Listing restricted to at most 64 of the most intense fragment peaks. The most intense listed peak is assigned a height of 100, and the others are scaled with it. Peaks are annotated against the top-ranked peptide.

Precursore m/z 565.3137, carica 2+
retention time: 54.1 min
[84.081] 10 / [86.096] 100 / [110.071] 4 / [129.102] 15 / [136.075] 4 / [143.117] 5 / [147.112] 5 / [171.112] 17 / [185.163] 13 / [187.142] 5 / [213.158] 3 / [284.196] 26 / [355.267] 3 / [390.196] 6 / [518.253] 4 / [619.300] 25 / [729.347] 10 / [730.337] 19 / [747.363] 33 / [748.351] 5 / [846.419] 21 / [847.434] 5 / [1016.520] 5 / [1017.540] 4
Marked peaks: 147.11 (y1+), 390.20 (y3+), 518.25 (y4+), 619.30 (y5+), 747.36 (y6+), 846.42 (y7+), 171.11 (b2+), 284.20 (b3+), 129.10 (y1-H2O+), 729.35 (y6-H2O+), 730.34 (y6-NH3+), 143.12 (a2+), 185.16 (int LV-CO), 213.16 (int LV), 84.08 (immonium K-NH3), 86.10 (immonium L/I)
First choice: LGLVQTQNEK
Reliability: secure
Modifications: none
Precursor mass error: -0.9 ppm
Matched intensity: 90%
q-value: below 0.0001
Organism: Saccharomyces cerevisiae
Order taken from the database: L1-G2, N8-E9

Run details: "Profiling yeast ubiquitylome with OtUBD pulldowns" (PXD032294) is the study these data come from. Species: Saccharomyces cerevisiae. Experimental condition: material: whole cell lysate, affinity pulldown eluate; medium: YPD; time: mid-exponential phase. Protease for the digest: trypsin. Data were collected on Q Exactive.